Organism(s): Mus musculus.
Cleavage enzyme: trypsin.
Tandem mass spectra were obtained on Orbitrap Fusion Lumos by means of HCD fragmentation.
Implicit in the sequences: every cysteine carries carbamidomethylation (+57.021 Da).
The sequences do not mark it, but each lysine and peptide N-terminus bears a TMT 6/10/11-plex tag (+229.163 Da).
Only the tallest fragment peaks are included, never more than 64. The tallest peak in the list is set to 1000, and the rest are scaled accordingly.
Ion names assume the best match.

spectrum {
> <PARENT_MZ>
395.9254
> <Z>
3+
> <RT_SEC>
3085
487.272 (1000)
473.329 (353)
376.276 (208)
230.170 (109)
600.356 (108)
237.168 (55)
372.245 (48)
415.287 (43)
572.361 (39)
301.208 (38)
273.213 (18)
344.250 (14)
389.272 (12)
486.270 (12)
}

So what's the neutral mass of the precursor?
Result 1184.754 Da; calc: (m/z − 1.00728) × 3.

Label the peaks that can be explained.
{"tag ion": 230.17, "y2++": 237.17, "a1": 273.21, "b1": 301.21, "a2": 344.25, "b2": 372.25, "y1": 376.28, "y2": 473.33, "b3": 487.27, "a4": 572.36, "b4": 600.36}

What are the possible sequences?
  AADILPK	0.99

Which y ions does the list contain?
y1 and y2.